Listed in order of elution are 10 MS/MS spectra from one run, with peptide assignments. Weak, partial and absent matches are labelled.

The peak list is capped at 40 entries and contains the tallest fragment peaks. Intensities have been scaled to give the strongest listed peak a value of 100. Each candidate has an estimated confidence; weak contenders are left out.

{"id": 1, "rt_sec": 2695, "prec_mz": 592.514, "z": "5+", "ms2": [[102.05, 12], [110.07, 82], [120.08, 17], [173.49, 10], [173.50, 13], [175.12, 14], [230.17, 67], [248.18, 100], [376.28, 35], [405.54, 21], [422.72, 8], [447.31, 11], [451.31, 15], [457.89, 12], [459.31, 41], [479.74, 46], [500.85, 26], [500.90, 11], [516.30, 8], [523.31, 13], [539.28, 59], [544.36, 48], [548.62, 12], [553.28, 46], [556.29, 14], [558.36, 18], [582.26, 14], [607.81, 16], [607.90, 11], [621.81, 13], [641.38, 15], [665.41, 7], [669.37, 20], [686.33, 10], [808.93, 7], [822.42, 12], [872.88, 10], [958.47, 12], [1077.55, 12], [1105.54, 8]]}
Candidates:
- (+229.16)-EREAENFHEEEDVDVK(+229.16)PAK(+229.16): 0.99
Formula: C120[13C]12H207N30[15N]3O43 | Explained intensity: 59% | Bonds covered: 14 of 18 | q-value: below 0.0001
Labelled peaks: {"imm(H)": 110.07, "whole tag": 230.17, "y3": 544.36, "b7²⁺": 553.28, "b6²⁺": 479.74, "y1": 376.28, "y5²⁺": 500.85, "y6²⁺": 558.36, "imm(F)": 120.08, "y4²⁺": 451.31, "b12³⁺": 582.26, "b8²⁺": 621.81, "b9³⁺": 457.89, "imm(E)": 102.05, "b6": 958.47, "a7": 1077.55, "y2": 447.31, "y7²⁺": 607.90, "b10³⁺": 500.90, "b12²⁺": 872.88, "b9²⁺": 686.33, "b7": 1105.54, "b5²⁺": 422.72, "y8²⁺": 665.41}

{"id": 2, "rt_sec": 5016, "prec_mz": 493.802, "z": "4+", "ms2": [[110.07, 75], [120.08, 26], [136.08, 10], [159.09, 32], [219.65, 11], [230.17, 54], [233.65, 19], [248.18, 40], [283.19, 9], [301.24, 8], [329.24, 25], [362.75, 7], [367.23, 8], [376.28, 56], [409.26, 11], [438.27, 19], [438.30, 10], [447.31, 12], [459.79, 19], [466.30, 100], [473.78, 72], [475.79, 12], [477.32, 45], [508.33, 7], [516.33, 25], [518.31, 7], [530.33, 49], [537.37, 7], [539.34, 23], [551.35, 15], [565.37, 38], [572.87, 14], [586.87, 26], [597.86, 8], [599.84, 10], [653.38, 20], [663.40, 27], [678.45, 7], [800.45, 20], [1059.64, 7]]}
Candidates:
- (+229.16)-TK(+229.16)EELLHWTK(+229.16): 0.99
Formula: C83[13C]12H153N18[15N]3O23 | Explained intensity: 46% | Bonds covered: 7 of 9 | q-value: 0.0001
Labelled peaks: {"imm(H)": 110.07, "b4²⁺": 473.78, "y1": 376.28, "whole tag": 230.17, "b5²⁺": 530.33, "y2": 477.32, "imm(W)": 159.09, "y3": 663.40, "b6²⁺": 586.87, "b3²⁺": 409.26, "b5": 1059.64}

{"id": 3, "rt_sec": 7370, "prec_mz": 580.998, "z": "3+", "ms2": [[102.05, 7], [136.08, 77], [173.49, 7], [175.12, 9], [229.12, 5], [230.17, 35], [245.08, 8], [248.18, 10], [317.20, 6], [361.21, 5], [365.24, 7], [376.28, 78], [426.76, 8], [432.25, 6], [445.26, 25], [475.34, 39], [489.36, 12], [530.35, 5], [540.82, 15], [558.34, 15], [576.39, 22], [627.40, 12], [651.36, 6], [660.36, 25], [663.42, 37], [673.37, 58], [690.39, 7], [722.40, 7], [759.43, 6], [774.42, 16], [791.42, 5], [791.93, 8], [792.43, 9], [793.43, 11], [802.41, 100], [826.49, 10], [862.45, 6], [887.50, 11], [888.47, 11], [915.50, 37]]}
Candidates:
- (+229.16)-SQIDELYSTVK(+229.16): 0.99
Formula: C72[13C]8H131N15[15N]2O25 | Explained intensity: 76% | Bonds covered: 10 of 10 | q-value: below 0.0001 | Protein: Long-chain-fatty-acid--CoA ligase (ACSL1, A0A0B8S0C6)
Labelled peaks: {"b5": 802.41, "y1": 376.28, "imm(Y)": 136.08, "b4": 673.37, "y2": 475.34, "b6": 915.50, "y4": 663.42, "whole tag": 230.17, "b2": 445.26, "y3": 576.39, "a5": 774.42, "b3": 558.34, "a6": 887.50, "y5": 826.49, "internal-DE": 245.08, "imm(E)": 102.05, "b1": 317.20, "a3": 530.35, "internal-ID": 229.12}

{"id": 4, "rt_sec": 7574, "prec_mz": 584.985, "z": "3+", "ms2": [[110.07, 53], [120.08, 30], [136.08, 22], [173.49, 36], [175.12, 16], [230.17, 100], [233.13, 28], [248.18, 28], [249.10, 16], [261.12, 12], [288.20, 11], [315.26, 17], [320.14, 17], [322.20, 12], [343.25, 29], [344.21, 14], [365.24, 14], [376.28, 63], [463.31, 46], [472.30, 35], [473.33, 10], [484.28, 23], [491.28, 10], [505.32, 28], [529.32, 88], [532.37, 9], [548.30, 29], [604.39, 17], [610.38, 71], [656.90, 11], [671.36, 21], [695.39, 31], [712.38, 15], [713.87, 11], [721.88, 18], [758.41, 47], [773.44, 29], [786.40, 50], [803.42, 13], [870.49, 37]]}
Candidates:
- (+229.16)-LEGPC(+57.02)PPYFSK(+229.16): 0.99
Formula: C76[13C]8H127N15[15N]2O21S | Explained intensity: 62% | Bonds covered: 9 of 10 | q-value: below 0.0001
Labelled peaks: {"whole tag": 230.17, "b3": 529.32, "y3": 610.38, "y1": 376.28, "b5": 786.40, "a5": 758.41, "y2": 463.31, "y5": 870.49, "b2": 472.30, "imm(F)": 120.08, "b1": 343.25, "y4": 773.44, "internal-PY-CO": 233.13, "y6²⁺": 484.28, "imm(Y)": 136.08, "a1": 315.26, "internal-PY": 261.12}

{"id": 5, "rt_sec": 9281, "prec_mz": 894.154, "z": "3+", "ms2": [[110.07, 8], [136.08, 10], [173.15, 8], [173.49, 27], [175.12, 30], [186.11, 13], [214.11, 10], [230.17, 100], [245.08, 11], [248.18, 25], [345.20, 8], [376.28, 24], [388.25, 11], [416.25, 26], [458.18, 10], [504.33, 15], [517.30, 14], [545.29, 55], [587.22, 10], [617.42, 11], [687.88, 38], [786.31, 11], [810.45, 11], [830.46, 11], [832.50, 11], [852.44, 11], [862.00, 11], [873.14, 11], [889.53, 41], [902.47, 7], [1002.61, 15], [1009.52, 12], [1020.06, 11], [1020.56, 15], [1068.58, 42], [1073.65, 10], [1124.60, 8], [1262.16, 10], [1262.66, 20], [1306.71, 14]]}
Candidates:
- (+229.16)-WEPPK(+229.16)YDGGSQVTNYIVLR: 0.90
Formula: C118[13C]8H192N28[15N]2O34 | Explained intensity: 55% | Bonds covered: 7 of 18 | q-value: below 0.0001
Labelled peaks: {"whole tag": 230.17, "b2": 545.29, "y17²⁺": 1068.58, "b7²⁺": 687.88, "y1": 175.12, "b1": 416.25, "y16²⁺ M+1": 1020.56, "y12": 1306.71, "a2": 517.30, "b14²⁺": 1009.52, "b11²⁺": 852.44, "a1": 388.25, "y16²⁺": 1020.06, "internal-PPK(+229.16)YD": 830.46, "imm(Y)": 136.08, "y18-NH3²⁺": 1124.60}

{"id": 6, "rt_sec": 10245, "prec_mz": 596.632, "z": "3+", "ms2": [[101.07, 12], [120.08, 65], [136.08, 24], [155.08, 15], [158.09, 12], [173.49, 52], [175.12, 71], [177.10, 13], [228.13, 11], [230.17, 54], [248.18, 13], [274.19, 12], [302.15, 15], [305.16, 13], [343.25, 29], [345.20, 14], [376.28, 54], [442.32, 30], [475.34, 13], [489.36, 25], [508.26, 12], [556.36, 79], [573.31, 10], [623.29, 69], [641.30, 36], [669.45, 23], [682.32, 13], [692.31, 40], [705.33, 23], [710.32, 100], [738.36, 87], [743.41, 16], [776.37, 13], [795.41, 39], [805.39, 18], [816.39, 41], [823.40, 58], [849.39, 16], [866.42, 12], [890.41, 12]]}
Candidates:
- (+229.16)-DYDSLVQPGFFDR: 0.99
Formula: C79[13C]4H119N18[15N]O25 | Explained intensity: 63% | Bonds covered: 9 of 12 | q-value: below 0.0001
Labelled peaks: {"b4": 710.32, "y6": 738.36, "y1": 175.12, "b3": 623.29, "imm(F)": 120.08, "b5": 823.40, "whole tag": 230.17, "b4-H2O": 692.31, "a5": 795.41, "y5": 641.30, "imm(Y)": 136.08, "b5-H2O": 805.39, "y7-NH3": 849.39, "internal-PG": 155.08, "internal-PGF": 302.15, "b1": 345.20, "a4": 682.32, "b2": 508.26, "y1-NH3": 158.09, "y7": 866.42, "imm(Q)": 101.07, "internal-VQ": 228.13}

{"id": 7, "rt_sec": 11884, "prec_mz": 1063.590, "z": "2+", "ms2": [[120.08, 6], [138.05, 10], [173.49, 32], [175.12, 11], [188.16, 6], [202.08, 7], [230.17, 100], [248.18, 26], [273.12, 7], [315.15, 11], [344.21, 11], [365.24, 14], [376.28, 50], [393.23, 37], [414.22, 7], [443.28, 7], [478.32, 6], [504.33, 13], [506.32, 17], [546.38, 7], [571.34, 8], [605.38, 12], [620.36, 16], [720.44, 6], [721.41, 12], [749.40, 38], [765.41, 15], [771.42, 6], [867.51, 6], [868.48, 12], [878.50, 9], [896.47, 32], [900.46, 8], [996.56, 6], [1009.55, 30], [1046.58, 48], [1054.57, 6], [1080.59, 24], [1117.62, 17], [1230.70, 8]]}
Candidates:
- (+229.16)-YINEFLAPALC(+57.02)TQK(+229.16): 0.99
Formula: C92[13C]8H158N20[15N]2O26S | Explained intensity: 73% | Bonds covered: 12 of 13 | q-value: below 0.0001 | Protein: phosphopyruvate hydratase (A0A4X1W8R1)
Labelled peaks: {"whole tag": 230.17, "y1": 376.28, "y7": 1046.58, "b4": 749.40, "b1": 393.23, "b5": 896.47, "b6": 1009.55, "b7": 1080.59, "y8": 1117.62, "b2": 506.32, "b3": 620.36, "y4": 765.41, "a1": 365.24, "y2": 504.33, "y3": 605.38, "a5": 868.48, "a4": 721.41, "y5": 878.50, "y9": 1230.70, "imm(F)": 120.08, "a2": 478.32}

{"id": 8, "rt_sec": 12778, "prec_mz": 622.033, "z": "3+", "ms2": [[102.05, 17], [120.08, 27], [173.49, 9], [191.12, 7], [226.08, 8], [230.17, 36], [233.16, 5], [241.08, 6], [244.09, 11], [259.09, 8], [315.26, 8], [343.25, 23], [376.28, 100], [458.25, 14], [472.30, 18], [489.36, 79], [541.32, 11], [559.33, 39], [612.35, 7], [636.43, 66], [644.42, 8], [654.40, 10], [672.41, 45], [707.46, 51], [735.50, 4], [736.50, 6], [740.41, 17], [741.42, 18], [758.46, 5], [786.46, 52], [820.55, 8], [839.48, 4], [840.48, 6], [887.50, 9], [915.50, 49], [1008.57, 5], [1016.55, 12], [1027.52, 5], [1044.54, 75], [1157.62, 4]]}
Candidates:
- (+229.16)-IESLNEEIAFLK(+229.16): 0.65
- (+229.16)-IESLNEELAFLK(+229.16): 0.30
These differ only by I and L, which have the same mass.
Labelled peaks, assuming the first: {"y1": 376.28, "y2": 489.36, "b7": 1044.54, "y3": 636.43, "b5": 786.46, "y4": 707.46, "b6": 915.50, "b4": 672.41, "b3": 559.33, "whole tag": 230.17, "imm(F)": 120.08, "b1": 343.25, "b2": 472.30, "imm(E)": 102.05, "a7": 1016.55, "b3-H2O": 541.32, "internal-NE": 244.09, "b4-H2O": 654.40, "a6": 887.50, "y5": 820.55, "a1": 315.26, "internal-EE": 259.09, "a4": 644.42, "internal-NE-H2O": 226.08, "internal-EE-H2O": 241.08, "b7-NH3": 1027.52, "a5": 758.46, "b8": 1157.62}

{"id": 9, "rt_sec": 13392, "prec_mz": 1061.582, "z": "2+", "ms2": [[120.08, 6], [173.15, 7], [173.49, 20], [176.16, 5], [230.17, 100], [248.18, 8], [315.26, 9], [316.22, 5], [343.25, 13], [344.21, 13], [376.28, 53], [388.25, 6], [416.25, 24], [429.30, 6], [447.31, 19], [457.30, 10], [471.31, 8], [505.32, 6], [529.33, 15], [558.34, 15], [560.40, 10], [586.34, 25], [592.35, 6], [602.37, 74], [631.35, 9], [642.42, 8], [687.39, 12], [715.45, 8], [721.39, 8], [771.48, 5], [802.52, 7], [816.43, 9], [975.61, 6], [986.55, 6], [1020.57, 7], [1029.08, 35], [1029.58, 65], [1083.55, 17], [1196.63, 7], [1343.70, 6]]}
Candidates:
- (+229.16)-LQDM(+15.99)GLEDLFIPEK(+229.16): 0.95
Formula: C90[13C]8H158N18[15N]2O29S | Explained intensity: 62% | Bonds covered: 8 of 13 | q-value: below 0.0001 | Protein: Antithrombin-III (Q7M364)
Labelled peaks: {"whole tag": 230.17, "y3": 602.37, "p-CH4SO²⁺": 1029.58, "y1": 376.28, "b3": 586.34, "b8-CH4SO": 1083.55, "a3": 558.34, "b1": 343.25, "a1": 315.26, "y4": 715.45, "b2": 471.31, "b9-CH4SO": 1196.63, "imm(F)": 120.08, "y6": 975.61, "b10-CH4SO": 1343.70, "y2": 505.32}
Looks chimeric with: (+229.16)-NLTEEM(+15.99)AGLDEIIAK(+229.16), charge 2, m/z 1061.08; its peaks: y2 447.31, b2 457.30, y3 560.40, b4 687.39, y5 802.52, b5 816.43

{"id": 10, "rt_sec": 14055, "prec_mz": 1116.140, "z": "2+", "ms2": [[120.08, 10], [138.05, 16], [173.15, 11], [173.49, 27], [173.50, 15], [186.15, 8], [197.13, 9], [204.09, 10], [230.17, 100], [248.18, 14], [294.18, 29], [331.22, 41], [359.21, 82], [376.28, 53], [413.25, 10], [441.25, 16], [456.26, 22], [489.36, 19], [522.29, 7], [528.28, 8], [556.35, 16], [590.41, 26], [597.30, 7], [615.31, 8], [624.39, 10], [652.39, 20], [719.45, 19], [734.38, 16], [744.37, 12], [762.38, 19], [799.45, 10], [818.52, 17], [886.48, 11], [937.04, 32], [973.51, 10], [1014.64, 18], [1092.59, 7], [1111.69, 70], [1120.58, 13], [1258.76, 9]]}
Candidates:
- (+229.16)-EPPVFSSFPPVVETLK(+229.16): 0.99
Formula: C101[13C]8H169N19[15N]2O28 | Explained intensity: 81% | Bonds covered: 13 of 15 | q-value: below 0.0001
Labelled peaks: {"whole tag": 230.17, "b1": 359.21, "y8": 1111.69, "y1": 376.28, "a1": 331.22, "y15²⁺": 937.04, "internal-PPV": 294.18, "y3": 590.41, "b2": 456.26, "b4": 652.39, "y4": 719.45, "y2": 489.36, "y7": 1014.64, "y5": 818.52, "internal-PPVF": 441.25, "y8²⁺": 556.35, "b8": 1120.58, "b6": 886.48, "imm(F)": 120.08, "a4": 624.39, "b7": 973.51, "b5": 799.45, "internal-PV": 197.13, "y9": 1258.76, "internal-PPVFSS": 615.31, "internal-PPVFS": 528.28, "a8": 1092.59, "internal-PPVVE": 522.29}

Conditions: The sample was sourced from Sus scrofa domesticus. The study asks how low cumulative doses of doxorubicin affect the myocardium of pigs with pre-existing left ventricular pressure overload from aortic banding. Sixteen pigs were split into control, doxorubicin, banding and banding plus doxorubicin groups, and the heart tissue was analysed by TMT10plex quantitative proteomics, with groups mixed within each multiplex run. Sample conditions: strain: Large White; material: myocardial tissue. enzyme=trypsin. Spectra from Orbitrap Fusion, fragmentation method HCD.